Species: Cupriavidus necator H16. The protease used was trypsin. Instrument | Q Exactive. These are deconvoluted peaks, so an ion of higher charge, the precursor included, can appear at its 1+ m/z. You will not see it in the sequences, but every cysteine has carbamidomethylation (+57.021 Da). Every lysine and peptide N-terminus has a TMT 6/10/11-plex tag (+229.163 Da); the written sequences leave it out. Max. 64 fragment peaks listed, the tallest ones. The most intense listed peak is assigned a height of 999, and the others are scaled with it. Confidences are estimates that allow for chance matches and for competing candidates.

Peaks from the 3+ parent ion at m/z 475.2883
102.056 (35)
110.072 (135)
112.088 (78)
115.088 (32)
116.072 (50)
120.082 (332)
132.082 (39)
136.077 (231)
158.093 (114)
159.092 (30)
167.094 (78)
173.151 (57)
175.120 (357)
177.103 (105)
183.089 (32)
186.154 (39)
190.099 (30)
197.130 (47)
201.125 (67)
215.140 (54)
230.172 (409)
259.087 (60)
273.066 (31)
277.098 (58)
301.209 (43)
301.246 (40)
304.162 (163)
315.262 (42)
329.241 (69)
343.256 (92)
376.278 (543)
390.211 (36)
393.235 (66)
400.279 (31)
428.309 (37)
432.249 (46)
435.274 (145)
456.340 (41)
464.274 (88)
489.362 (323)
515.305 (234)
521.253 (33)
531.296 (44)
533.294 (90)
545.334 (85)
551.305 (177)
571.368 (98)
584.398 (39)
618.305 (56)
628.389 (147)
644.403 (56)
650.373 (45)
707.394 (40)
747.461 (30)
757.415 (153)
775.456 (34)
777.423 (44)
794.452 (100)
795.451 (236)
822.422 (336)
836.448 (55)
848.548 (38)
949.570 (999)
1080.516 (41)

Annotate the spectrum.
y1 (376.278) | y2 (489.362) | b1 (393.235) | b2 (464.274) | b3 (551.305) | b4 (650.373) | b5 (707.394) | b6 (822.422) | b3-H2O (533.294) | immonium Y (136.077) | whole tag (230.172)

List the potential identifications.
YASVGDIIK
Probability correct: 0.99
Could also be: none close

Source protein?
Large ribosomal subunit protein uL14 (rplN, Q0K629), residues 32 to 40.